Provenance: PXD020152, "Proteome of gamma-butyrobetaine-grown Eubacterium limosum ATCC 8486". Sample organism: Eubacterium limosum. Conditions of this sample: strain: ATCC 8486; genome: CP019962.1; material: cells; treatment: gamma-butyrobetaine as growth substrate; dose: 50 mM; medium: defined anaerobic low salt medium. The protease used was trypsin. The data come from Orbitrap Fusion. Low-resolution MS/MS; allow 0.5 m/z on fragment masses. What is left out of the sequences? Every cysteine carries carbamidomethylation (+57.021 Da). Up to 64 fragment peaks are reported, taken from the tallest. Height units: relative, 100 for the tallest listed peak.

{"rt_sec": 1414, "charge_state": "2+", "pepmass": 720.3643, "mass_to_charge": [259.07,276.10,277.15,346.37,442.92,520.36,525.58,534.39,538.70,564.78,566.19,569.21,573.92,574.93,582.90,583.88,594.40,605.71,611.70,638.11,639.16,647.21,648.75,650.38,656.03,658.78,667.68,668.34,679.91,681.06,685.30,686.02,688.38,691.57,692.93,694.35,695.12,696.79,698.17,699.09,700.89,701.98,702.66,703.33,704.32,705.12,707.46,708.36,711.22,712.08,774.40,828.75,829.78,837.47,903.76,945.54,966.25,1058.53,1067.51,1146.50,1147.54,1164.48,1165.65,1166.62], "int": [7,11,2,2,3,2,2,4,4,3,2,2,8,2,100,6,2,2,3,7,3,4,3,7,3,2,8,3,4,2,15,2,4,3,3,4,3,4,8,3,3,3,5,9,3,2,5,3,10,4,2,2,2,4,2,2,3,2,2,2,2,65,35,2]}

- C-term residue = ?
  Residue: lysine (K).

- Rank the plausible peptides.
  FQPTEDKVNSFK, probability 99%

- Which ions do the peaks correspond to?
  594.40: y5 | 837.47: y7 | 1067.51: y9 | 1164.48: y10 | 582.90: y10^2 | 276.10: b2 | 945.54: b8 | 259.07: b2-17 | 573.92: b10^2 or y10-18^2 | 711.22: precursor-18^2 | 1165.65: y10 M+1

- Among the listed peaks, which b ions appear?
  b2 and b8.

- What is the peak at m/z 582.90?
  The peak at m/z 582.90 is y10^2: the last 10 residues (PTEDKVNSFK), charge 2+.

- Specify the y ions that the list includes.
  y5, y7, y9 and y10.

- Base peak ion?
  The identity of the m/z 582.90 peak is y10^2: the last 10 residues (PTEDKVNSFK), charge 2+.